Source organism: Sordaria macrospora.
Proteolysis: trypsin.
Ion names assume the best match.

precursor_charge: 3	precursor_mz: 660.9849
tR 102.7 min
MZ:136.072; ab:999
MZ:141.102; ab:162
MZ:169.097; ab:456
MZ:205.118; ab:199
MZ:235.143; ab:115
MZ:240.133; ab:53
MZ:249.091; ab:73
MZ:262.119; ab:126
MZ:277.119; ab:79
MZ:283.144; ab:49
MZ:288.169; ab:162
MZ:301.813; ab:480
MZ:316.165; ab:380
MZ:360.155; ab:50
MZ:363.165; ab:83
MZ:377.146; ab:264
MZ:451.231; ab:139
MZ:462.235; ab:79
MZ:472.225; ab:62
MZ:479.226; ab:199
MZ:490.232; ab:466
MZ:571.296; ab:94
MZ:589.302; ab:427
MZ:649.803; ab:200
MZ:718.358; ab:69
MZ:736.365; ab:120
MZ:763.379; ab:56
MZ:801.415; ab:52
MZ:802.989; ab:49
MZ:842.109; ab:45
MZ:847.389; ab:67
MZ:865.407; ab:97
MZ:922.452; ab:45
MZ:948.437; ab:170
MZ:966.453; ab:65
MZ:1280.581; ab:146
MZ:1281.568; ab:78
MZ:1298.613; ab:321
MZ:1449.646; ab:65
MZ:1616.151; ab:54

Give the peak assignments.
int. AP-CO = 141.102, int. AP = 169.097, y2 = 205.118, int. APA = 240.133, b2 = 249.091, int. FN = 262.119, int. FE = 277.119, int. PAF = 316.165, int. TFN = 363.165, b3 = 377.146, a4 = 462.235, b4-H2O = 472.225, int. PAFY = 479.226, b4 = 490.232, b5-H2O = 571.296, b5 = 589.302, b6-H2O = 718.358, b6 = 736.365, b7-CH4SO = 801.415, b7-H2O = 847.389, b7 = 865.407, b8-H2O = 948.437, b8 = 966.453, b11-H2O = 1280.581, b11-NH3 = 1281.568, b11 = 1298.613, b13-NH3 = 1449.646

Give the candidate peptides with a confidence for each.
M(ox)TQIVFETFNAPAFYVS
Estimated confidence: 99%